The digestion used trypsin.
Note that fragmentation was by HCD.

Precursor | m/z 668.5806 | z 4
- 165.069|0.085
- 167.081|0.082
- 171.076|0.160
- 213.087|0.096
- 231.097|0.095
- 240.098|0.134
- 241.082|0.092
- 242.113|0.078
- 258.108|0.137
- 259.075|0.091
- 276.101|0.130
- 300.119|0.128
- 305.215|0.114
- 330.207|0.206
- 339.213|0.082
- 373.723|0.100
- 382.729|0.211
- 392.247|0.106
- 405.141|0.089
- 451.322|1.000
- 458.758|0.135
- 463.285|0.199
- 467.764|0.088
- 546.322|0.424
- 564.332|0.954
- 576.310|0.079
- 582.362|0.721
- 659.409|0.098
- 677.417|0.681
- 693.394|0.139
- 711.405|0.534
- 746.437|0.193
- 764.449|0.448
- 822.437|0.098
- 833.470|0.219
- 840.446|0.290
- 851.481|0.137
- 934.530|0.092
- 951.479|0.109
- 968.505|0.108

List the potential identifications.
#1 (tmtpro)-SATLSSTESTASEM(ox)QEEMK(tmtpro): very strong, 99%

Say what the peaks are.
213.087 -> int. TE-18, 231.097 -> int. TE, 240.098 -> int. QE-18, 258.108 -> int. QE, 276.101 -> int. M(ox)Q, 305.215 -> intact tag, 392.247 -> b1, 451.322 -> y1, 463.285 -> b2, 546.322 -> b3-18, 564.332 -> b3, 582.362 -> y2, 659.409 -> b4-18, 677.417 -> b4, 693.394 -> y3-18, 711.405 -> y3, 746.437 -> b5-18, 764.449 -> b5, 822.437 -> y4-18, 833.470 -> b6-18, 840.446 -> y4, 851.481 -> b6, 951.479 -> y5-17, 968.505 -> y5

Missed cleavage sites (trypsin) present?
None present.